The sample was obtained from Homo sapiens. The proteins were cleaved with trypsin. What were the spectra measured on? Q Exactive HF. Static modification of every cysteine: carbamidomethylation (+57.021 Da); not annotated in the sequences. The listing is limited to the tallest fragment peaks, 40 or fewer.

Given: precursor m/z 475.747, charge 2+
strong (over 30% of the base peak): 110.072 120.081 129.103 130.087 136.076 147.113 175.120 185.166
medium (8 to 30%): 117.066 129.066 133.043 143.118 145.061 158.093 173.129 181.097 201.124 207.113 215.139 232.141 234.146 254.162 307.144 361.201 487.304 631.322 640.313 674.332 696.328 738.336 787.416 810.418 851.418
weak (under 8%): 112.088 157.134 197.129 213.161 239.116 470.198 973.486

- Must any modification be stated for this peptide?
  Affirmative: oxidation on M4.

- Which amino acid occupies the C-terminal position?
  Lysine [K].

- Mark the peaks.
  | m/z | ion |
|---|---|
| 147.11 | y1+ |
| 234.15 | y2+ |
| 738.34 | y6+ |
| 851.42 | y7+ |
| 213.16 | b2+ |
| 129.10 | y1-H2O+ |
| 130.09 | y1-NH3+ |
| 185.17 | a2+ |

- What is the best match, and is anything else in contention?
  VLEM[Oxidation]DISK (confidence 0.99)

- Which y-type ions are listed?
  y1, y2, y6 and y7.

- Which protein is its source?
  Serine protease FAM111B (FAM111B, Q6SJ93), residues 263 to 270.

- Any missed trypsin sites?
  None.